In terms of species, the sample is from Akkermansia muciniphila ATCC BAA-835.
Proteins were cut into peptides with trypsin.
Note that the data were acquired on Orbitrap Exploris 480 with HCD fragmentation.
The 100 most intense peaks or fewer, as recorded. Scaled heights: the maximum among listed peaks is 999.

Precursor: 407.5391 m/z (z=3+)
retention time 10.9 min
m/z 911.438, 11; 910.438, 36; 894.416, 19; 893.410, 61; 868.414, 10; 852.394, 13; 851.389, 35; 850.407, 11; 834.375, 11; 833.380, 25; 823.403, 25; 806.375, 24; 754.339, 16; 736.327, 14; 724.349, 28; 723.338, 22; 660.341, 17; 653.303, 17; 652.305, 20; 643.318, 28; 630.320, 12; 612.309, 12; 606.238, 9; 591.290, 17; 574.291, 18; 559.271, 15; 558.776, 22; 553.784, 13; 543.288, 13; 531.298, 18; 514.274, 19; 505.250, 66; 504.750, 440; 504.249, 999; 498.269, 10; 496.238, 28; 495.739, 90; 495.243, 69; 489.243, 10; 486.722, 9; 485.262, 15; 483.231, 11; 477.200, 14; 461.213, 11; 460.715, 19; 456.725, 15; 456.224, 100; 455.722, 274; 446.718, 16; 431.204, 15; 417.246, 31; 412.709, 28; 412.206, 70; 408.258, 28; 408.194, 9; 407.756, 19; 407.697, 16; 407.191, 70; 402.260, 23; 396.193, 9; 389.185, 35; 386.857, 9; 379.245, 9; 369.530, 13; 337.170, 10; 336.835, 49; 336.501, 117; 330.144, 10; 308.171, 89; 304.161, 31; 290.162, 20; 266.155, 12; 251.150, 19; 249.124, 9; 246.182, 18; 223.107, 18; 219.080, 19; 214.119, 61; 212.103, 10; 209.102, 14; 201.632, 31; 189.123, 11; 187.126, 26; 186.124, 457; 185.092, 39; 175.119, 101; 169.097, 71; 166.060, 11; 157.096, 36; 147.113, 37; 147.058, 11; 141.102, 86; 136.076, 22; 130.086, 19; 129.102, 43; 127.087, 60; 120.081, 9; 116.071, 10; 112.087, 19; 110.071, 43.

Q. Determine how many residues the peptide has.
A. The peptide has 10 residues.

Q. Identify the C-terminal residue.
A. Arginine (R).

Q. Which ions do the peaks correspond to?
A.
m/z 175.119: y1
m/z 402.260: y3
m/z 201.632: y3(2+)
m/z 531.298: y4
m/z 266.155: y4(2+)
m/z 660.341: y5
m/z 823.403: y6
m/z 412.206: y6(2+)
m/z 910.438: y7
m/z 455.722: y7(2+)
m/z 504.249: y8(2+)
m/z 336.501: y8(3+)
m/z 553.784: y9(2+)
m/z 214.119: b2
m/z 514.274: y4-NH3
m/z 643.318: y5-NH3
m/z 806.375: y6-NH3
m/z 893.410: y7-NH3
m/z 446.718: y7-H2O(2+)
m/z 495.243: y8-H2O(2+)
m/z 495.739: y8-NH3(2+)
m/z 186.124: a2
m/z 157.096: internal PS-CO
m/z 185.092: internal PS
m/z 477.200: internal PSYE
m/z 606.238: internal PSYEE
m/z 112.087: imm(R-NH3)
m/z 136.076: imm(Y)
m/z 187.126: a2 isotope
m/z 336.835: y8(3+) isotope
m/z 337.170: y8(3+) 2nd isotope
m/z 412.709: y6(2+) isotope
m/z 456.224: y7(2+) isotope
m/z 456.725: y7(2+) 2nd isotope
m/z 496.238: y8-NH3(2+) isotope
m/z 504.750: y8(2+) isotope
m/z 505.250: y8(2+) 2nd isotope
m/z 894.416: y7-NH3 isotope
m/z 911.438: y7 isotope

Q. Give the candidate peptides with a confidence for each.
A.
- NVPSYEEARR, probability 99%